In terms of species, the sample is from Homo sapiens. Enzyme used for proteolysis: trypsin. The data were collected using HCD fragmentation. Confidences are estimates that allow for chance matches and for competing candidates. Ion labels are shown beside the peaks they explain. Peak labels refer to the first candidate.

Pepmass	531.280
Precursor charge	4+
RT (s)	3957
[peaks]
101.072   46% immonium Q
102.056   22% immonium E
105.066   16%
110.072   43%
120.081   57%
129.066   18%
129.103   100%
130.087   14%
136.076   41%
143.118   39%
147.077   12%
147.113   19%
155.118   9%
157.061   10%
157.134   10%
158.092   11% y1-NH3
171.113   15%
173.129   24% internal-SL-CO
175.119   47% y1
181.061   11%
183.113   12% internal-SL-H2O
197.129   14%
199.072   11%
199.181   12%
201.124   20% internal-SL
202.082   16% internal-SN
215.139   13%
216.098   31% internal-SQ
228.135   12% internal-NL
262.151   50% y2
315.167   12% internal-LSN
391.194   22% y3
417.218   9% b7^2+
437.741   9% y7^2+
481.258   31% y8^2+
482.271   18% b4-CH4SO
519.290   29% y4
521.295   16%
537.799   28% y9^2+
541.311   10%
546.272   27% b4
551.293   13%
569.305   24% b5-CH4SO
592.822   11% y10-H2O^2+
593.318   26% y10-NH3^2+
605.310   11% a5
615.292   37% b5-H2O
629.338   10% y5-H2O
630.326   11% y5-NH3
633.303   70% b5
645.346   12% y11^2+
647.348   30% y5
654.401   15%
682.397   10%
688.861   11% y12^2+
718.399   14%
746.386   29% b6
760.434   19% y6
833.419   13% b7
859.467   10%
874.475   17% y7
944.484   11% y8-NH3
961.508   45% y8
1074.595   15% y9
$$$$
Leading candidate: M[Oxidation]RIESLSSQLSNLQKESR [0.99]
Modifications: oxidation on M1 | Molecular formula: C86H152N28O32S | Cleavages seen: 13 of 17 | Protein: Lamin-B1 (LMNB1, P20700) | Position in protein: 298-315 | Organism: Homo sapiens | Precursor neutral mass: 2121.091 Da | Residues whose order the peaks leave open: M1-E4, S8-Q9